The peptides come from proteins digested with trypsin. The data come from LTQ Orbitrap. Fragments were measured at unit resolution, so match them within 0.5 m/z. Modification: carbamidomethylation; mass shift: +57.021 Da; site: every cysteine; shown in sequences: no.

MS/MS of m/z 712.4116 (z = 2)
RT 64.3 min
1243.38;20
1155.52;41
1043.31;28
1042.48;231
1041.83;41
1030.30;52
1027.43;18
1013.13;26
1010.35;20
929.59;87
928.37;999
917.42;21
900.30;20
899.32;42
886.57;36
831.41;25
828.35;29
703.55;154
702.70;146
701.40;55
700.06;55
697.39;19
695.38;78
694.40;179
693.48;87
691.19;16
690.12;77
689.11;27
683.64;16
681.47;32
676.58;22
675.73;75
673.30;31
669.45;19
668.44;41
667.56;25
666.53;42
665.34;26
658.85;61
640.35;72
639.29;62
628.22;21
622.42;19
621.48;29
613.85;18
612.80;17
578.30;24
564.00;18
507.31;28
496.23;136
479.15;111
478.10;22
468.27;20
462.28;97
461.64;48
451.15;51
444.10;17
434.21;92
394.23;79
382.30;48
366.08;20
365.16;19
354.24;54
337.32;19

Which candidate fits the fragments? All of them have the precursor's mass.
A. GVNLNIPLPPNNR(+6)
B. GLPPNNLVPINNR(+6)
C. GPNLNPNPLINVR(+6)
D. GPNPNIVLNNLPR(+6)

C = GPNLNPNPLINVR(+6). Number of matched b and y ions: 2 for A, 5 for B, 13 for C and 6 for D.

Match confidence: 0.99
What each peak is:
394.23: y3
507.31: y4
831.41: y7
928.37: y8
1042.48: y9
1155.52: y10
578.30: y10(2+)
382.30: b4
496.23: b5
917.42: b9
478.10: b5-H2O
479.15: b5-NH3
690.12: b7-NH3
899.32: b9-H2O
354.24: a4
703.55: precursor-H2O(2+)
691.19: b7-NH3 M+1
1043.31: y9 M+1